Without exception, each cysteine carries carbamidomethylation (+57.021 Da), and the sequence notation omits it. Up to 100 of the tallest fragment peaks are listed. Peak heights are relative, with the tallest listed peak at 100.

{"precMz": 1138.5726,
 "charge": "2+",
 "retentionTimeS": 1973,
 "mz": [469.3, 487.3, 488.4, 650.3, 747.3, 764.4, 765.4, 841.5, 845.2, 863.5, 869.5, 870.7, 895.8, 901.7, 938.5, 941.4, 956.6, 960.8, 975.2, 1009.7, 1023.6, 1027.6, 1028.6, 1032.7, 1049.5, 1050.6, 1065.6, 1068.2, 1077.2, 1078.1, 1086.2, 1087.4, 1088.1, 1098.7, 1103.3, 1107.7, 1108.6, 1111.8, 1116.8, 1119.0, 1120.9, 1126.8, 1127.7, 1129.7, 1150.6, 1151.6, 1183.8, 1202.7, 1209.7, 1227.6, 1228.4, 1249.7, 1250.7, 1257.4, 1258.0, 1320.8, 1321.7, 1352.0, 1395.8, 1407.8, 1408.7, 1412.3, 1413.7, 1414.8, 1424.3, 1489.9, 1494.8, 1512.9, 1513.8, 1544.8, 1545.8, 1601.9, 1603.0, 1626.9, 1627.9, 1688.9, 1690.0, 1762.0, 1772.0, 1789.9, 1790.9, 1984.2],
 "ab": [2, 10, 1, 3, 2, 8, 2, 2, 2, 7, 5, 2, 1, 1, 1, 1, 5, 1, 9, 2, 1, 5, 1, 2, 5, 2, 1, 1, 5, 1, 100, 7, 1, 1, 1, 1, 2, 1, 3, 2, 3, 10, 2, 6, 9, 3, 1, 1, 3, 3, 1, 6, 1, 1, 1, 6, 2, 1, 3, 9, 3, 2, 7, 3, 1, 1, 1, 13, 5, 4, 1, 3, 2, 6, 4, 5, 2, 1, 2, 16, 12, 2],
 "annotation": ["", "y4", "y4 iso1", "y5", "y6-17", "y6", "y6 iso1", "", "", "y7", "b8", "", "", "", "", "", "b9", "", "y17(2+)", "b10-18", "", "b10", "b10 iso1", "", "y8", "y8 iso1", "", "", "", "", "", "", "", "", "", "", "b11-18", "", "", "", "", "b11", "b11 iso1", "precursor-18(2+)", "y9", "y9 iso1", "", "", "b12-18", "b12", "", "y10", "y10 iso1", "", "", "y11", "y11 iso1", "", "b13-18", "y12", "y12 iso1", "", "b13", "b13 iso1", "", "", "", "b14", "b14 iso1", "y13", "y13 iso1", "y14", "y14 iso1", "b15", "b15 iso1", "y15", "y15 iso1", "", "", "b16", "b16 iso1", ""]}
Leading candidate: VIDFLSGHSAVTWVNYPDQK (prob. 99%)
PTMs: none; Intensity explained: 57%; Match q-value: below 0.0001; Precursor neutral mass: 2275.131 Da; Residues the ladder does not order: V1-D3, F4-L5, P17-K20

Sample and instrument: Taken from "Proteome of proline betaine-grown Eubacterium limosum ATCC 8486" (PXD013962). The analysed material came from Eubacterium limosum. For digestion, trypsin was used. MS instrument: Orbitrap Fusion. The fragment scans are low resolution (about ±0.5 m/z).